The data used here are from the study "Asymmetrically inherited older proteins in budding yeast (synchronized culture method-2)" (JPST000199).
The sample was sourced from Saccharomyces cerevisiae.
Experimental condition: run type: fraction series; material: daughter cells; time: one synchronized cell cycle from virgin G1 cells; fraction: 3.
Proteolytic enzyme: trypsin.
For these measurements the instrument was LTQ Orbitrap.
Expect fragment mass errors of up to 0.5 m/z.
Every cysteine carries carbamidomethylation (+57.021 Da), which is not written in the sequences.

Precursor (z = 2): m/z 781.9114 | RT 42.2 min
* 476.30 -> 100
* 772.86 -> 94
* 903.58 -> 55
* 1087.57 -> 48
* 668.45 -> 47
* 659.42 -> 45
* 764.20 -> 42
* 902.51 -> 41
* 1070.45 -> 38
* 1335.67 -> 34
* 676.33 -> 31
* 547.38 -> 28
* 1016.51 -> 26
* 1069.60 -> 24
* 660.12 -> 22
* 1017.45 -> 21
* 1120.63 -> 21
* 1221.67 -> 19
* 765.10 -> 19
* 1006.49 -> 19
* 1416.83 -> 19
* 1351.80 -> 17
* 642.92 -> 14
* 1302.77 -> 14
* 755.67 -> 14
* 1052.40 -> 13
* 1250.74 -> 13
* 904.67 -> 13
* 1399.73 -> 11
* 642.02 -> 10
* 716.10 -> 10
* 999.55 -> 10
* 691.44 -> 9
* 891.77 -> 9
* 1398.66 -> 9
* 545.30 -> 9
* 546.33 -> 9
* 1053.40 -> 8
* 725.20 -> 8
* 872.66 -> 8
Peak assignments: y(4) = 476.30, prec-H2O 2+ = 772.86, b(10) = 1087.57, y(12) 2+ = 668.45, y(6)-NH3 or y(12)-H2O 2+ = 659.42, b(10)-NH3 = 1070.45, y(12) = 1335.67, y(6) = 676.33, y(5) = 547.38, b(9) = 1016.51, b(9) isotope = 1017.45, y(10) = 1120.63, y(11) = 1221.67, y(9) = 1006.49, y(13)-H2O 2+ = 716.10, y(13) 2+ = 725.20
Best candidate: NINTNDSQEAPILK(+6)
Confidence: very strong, 99%
Modified residues: a heavy SILAC label on K14
Backbone bonds with an ion: 8 of 13
From protein: Transcriptional activator of sulfur metabolism MET4 (MET4, P32389)
Location: 410-423
Precursor neutral mass: 1561.808 Da
Order not fixed by the main ion series: D6-Q8, P11-K14